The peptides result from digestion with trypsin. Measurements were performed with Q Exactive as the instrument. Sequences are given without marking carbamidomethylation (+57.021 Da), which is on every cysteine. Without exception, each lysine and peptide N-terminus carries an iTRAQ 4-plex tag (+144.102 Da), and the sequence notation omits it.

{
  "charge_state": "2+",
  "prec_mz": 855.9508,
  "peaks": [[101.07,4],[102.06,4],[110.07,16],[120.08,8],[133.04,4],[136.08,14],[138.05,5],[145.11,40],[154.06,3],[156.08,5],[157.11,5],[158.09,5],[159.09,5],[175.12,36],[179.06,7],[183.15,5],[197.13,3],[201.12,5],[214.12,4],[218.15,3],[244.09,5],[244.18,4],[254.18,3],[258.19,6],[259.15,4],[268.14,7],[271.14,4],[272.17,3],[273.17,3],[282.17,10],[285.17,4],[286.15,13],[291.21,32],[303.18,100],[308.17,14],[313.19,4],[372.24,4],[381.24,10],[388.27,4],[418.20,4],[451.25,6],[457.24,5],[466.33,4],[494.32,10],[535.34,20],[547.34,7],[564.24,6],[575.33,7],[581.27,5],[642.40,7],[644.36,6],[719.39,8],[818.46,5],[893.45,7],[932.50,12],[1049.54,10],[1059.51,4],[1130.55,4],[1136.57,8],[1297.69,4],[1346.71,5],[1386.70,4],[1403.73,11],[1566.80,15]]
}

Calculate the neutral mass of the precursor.
1709.887 Da, calculated as (m/z − 1.00728) × 2.

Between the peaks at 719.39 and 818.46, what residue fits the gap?
Observed difference: 99.07. Matching residue: valine (V). Residue mass: 99.07.

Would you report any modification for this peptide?
Negative.

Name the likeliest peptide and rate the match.
YGPLSGVNVVYDQR
Estimated confidence: 99%

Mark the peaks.
y2: 303.18
cleaved tag: 145.11
y1: 175.12
immonium Y: 136.08
b1: 308.17
y2-NH3: 286.15
b8: 932.50
y13: 1403.73
y9: 1049.54
y10: 1136.57
b6: 719.39
a4: 547.34
y7: 893.45
b4: 575.33
b5-H2O: 644.36
y4-NH3: 564.24
b7: 818.46
y1-NH3: 158.09
y12: 1346.71
y1-H2O: 157.11
int. LS: 201.12
int. DQ: 244.09
y4: 581.27
int. GVN: 271.14
y2-H2O: 285.17
int. VNV: 313.19
immonium Q: 101.07
y3: 418.20
int. VN: 214.12
y13-NH3: 1386.70